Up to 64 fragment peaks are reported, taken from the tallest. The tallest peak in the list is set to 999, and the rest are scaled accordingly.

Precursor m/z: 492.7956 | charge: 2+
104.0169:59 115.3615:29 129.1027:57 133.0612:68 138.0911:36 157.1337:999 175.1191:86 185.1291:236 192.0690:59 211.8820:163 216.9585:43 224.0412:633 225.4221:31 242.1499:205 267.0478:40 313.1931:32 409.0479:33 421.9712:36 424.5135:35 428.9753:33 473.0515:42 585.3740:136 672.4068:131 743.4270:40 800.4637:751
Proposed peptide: AIGASPSIIR [firm]
PTMs: none
Monoisotopic mass: 983.5764 Da
Precursor error: +0.3 ppm
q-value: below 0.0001
Source protein: ABC transporter permease YtrF (ytrF, O35005)
Position in protein: 332-341
Precursor neutral mass: 983.577 Da
What each peak is:
- 175.1191: y1
- 585.3740: y5
- 672.4068: y6
- 800.4637: y8
- 185.1291: b2
- 242.1499: b3
- 157.1337: a2

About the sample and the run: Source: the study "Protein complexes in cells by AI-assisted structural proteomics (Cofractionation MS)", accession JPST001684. The sample material stems from Bacillus subtilis subsp. subtilis str. 168. Recorded for this sample: strain: 168. The proteins underwent trypsin digestion. These spectra were measured on Q Exactive.